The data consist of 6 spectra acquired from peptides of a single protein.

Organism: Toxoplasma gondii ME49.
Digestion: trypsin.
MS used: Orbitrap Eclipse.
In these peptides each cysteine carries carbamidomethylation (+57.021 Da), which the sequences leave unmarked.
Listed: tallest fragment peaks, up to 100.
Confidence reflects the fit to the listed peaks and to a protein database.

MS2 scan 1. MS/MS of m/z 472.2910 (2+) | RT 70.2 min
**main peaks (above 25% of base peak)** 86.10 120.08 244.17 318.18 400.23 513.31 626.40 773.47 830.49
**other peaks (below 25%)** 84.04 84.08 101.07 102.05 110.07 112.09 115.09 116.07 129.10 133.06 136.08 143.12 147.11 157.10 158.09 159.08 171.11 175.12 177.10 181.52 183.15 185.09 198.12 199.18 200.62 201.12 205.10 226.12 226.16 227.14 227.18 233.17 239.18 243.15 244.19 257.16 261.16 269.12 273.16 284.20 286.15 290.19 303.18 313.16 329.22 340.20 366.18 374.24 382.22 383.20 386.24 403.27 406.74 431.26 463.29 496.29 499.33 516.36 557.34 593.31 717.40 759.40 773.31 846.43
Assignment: LGFLLPQR (0.99)
Annotated peaks: 84.04: imm Q-NH3; 86.10: imm L/I; 101.07: imm Q; 112.09: imm R-NH3; 120.08: imm F; 143.12: a2; 158.09: y1-NH3; 171.11: b2; 175.12: y1; 177.10: GF-CO internal; 198.12: PQ-CO internal; 199.18: LL-CO internal; 205.10: GF internal; 226.12: PQ internal; 227.18: LL internal; 233.17: FL-CO internal; 257.16: y4(2+); 261.16: FL internal; 286.15: y2-NH3; 290.19: a3; 303.18: y2; 318.18: b3; 374.24: FLL internal; 382.22: y3-H2O; 383.20: y3-NH3; 400.23: y3; 403.27: a4; 431.26: b4; 463.29: p-H2O(2+); 496.29: y4-NH3; 513.31: y4; 626.40: y5; 773.47: y6; 830.49: y7

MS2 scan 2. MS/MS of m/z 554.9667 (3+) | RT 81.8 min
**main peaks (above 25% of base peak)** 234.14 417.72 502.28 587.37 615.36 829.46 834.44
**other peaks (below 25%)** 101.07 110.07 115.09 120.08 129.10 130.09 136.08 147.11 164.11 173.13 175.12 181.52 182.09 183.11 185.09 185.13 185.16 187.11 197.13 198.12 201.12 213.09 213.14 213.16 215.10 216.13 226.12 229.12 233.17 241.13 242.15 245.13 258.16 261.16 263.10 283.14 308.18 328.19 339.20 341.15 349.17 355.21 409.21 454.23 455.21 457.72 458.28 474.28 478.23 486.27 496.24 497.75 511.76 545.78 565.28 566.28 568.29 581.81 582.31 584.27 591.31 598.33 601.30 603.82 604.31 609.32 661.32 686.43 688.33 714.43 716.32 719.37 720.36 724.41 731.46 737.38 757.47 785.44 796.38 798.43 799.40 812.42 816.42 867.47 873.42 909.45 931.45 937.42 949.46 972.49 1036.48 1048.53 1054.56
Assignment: RTPFLVDPQLFDSK (0.99)
Annotated peaks: 101.07: imm Q; 120.08: imm F; 129.10: y1-H2O; 130.09: y1-NH3; 147.11: y1; 185.09: DP-CO internal; 185.16: LV-CO internal; 187.11: VD-CO internal; 198.12: PQ-CO internal; 213.09: DP internal; 213.16: LV internal; 215.10: VD internal; 216.13: y2-H2O; 226.12: PQ internal; 233.17: FL-CO internal; 234.14: y2; 241.13: b2-NH3; 242.15: QL internal; 245.13: PF internal; 258.16: b2; 261.16: FL internal; 263.10: FD internal; 308.18: b5(2+); 328.19: LVD internal; 339.20: PQL internal; 341.15: DPQ internal; 349.17: y3; 355.21: b3; 409.21: y7-NH3(2+); 417.72: y7(2+); 454.23: DPQL internal; 474.28: a4; 478.23: y4-H2O; 486.27: PQLF internal; 496.24: y4; 502.28: b4; 587.37: a5; 598.33: b5-NH3; 601.30: PQLFD internal; 609.32: y5; 615.36: b5; 686.43: a6; 688.33: PQLFDS internal; 714.43: b6; 719.37: y6-H2O; 720.36: y6-NH3; 737.38: y6; 812.42: b7-NH3; 816.42: y7-H2O; 829.46: b7; 834.44: y7; 931.45: y8-H2O; 949.46: y8; 1048.53: y9; 1054.56: b9

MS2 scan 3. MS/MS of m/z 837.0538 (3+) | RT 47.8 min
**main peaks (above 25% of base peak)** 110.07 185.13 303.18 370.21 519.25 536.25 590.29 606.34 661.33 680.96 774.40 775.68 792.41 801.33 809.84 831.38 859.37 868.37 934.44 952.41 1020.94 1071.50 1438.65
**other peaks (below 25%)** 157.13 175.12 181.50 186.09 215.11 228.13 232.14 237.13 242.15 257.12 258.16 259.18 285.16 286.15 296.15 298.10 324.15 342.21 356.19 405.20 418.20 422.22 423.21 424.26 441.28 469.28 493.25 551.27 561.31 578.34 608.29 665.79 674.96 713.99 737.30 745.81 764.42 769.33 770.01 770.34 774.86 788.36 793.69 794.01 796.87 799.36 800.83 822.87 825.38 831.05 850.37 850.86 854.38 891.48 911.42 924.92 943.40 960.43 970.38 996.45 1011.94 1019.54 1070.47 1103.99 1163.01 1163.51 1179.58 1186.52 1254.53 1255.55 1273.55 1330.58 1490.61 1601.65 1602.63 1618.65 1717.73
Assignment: LAGQVHWVQCGSDHCLAATDAGR (0.99)
Annotated peaks: 110.07: imm H; 157.13: a2; 175.12: y1; 185.13: b2; 186.09: GQ internal; 215.11: y2-NH3; 228.13: QV internal; 232.14: y2; 237.13: VH internal; 242.15: b3; 257.12: AGQ internal; 285.16: GQV internal; 286.15: y3-NH3; 296.15: HW-CO internal; 298.10: HC internal; 303.18: y3; 324.15: HW internal; 342.21: a4; 356.19: AGQV internal; 370.21: b4; 418.20: y4; 422.22: GQVH internal; 423.21: VHW internal; 441.28: a5; 469.28: b5; 519.25: y5; 536.25: y10(2+); 551.27: QVHW internal; 578.34: a6; 590.29: y6; 606.34: b6; 661.33: y7; 665.79: y13(2+); 737.30: y14-NH3(2+); 745.81: y14(2+); 764.42: a7; 774.40: y8; 775.68: y21(3+); 788.36: b14(2+); 792.41: b7; 799.36: y22(3+); 800.83: y15-H2O(2+); 801.33: y15-NH3(2+); 809.84: y15(2+); 831.05: p-H2O(3+); 831.38: p-NH3(3+); 850.37: y16-H2O(2+); 850.86: y16-NH3(2+); 859.37: y16(2+); 868.37: b15(2+); 891.48: b8; 924.92: b16(2+); 934.44: y9; 943.40: y17-H2O(2+); 952.41: y17(2+); 960.43: b17(2+); 1011.94: y18-H2O(2+); 1019.54: b9; 1020.94: y18(2+); 1070.47: y19(2+); 1071.50: y10; 1103.99: b20(2+); 1163.01: y21(2+); 1163.51: y21(2+)+i; 1179.58: b10; 1186.52: y11; 1255.55: y12-H2O; 1273.55: y12; 1330.58: y13; 1438.65: b13; 1490.61: y14; 1601.65: y15-NH3; 1618.65: y15; 1717.73: y16

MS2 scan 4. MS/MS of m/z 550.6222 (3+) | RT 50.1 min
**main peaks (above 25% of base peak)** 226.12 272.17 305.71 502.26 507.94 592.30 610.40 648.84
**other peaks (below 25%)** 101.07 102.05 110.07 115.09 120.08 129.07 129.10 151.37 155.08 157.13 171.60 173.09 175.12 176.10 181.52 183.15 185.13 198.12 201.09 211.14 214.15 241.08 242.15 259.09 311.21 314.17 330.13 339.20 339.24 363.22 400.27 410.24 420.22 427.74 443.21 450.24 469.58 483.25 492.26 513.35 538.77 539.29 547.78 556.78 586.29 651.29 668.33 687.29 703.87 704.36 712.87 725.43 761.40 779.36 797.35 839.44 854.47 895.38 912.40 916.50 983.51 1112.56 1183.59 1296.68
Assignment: GAPQLAEEEDPLKPR (0.99)
Annotated peaks: 101.07: a2; 102.05: imm E; 129.07: b2; 157.13: LA-CO internal; 173.09: AE-CO internal; 175.12: y1; 183.15: PL-CO internal; 185.13: LA internal; 198.12: a3; 201.09: AE internal; 211.14: PL internal; 214.15: QL-CO internal; 226.12: b3; 241.08: EE-H2O internal; 242.15: QL internal; 259.09: EE internal; 272.17: y2; 305.71: y5(2+); 314.17: LAE internal; 330.13: AEE internal; 339.20: PQL internal; 363.22: y6(2+); 400.27: y3; 410.24: APQL internal; 427.74: y7(2+); 483.25: y8-H2O(2+); 492.26: y8(2+); 507.94: y13(3+); 513.35: y4; 539.29: PQLAE internal; 547.78: y9-H2O(2+); 556.78: y9(2+); 592.30: y10(2+); 610.40: y5; 648.84: y11(2+); 668.33: PQLAEE internal; 703.87: y12-H2O(2+); 704.36: y12-NH3(2+); 712.87: y12(2+); 725.43: y6; 761.40: y13(2+); 779.36: b8-NH3; 854.47: y7; 983.51: y8; 1112.56: y9; 1183.59: y10; 1296.68: y11

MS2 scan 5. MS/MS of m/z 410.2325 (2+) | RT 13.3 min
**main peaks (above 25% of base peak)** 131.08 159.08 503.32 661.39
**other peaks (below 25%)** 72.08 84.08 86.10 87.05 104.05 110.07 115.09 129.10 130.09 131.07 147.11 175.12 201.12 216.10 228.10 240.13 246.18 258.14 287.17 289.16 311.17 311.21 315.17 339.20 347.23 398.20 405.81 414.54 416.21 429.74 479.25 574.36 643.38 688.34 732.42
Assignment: SASAGVTVK (0.99)
Annotated peaks: 72.08: imm V; 84.08: imm K-NH3; 129.10: y1-H2O; 130.09: y1-NH3; 131.08: a2; 147.11: y1; 159.08: b2; 201.12: VT internal; 216.10: SAG internal; 228.10: b3-H2O; 240.13: GVT-H2O internal; 246.18: y2; 258.14: GVT internal; 315.17: SAGV internal; 347.23: y3; 503.32: y5; 574.36: y6; 643.38: y7-H2O; 661.39: y7

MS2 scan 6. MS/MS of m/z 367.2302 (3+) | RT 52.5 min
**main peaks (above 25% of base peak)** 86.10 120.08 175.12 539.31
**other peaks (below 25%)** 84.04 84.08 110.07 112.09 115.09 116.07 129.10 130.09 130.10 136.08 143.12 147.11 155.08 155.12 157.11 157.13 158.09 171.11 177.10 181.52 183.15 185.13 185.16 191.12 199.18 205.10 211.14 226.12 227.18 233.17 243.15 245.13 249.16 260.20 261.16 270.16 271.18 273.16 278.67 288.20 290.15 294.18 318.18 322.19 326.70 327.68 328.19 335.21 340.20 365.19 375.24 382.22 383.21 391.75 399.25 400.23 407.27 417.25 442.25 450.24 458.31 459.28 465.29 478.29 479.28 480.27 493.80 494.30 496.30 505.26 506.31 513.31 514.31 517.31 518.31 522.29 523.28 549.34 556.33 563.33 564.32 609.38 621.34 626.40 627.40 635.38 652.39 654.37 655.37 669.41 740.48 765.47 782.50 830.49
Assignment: LGFLLPQRR (0.99)
Annotated peaks: 84.04: imm Q-NH3; 86.10: imm L/I; 112.09: imm R-NH3; 120.08: imm F; 143.12: a2; 157.11: y1-H2O; 158.09: y1-NH3; 171.11: b2; 175.12: y1; 177.10: GF-CO internal; 183.15: LP-CO internal; 199.18: LL-CO internal; 205.10: GF internal; 211.14: LP internal; 226.12: PQ internal; 227.18: LL internal; 233.17: FL-CO internal; 261.16: FL internal; 270.16: y4-NH3(2+); 278.67: y4(2+); 318.18: b3; 326.70: y5-NH3(2+); 335.21: y5(2+); 382.22: PQR internal; 391.75: y6(2+); 442.25: y3-NH3; 459.28: y3; 465.29: y7(2+); 493.80: y8(2+); 539.31: y4-NH3; 556.33: y4; 652.39: y5-NH3; 669.41: y5; 765.47: y6-NH3; 782.50: y6

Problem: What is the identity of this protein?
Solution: Regulator of chromosome condensation RCC1 (TGME49_213900, A0A125YSM6).

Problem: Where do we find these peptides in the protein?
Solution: GAPQLAEEEDPLKPR (49-63), LGFLLPQR (568-575), LGFLLPQRR (568-576), LAGQVHWVQCGSDHCLAATDAGR (722-744), RTPFLVDPQLFDSK (766-779), SASAGVTVK (1115-1123).

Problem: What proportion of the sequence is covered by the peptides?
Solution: Sequence coverage is 6% (70 of 1155 residues).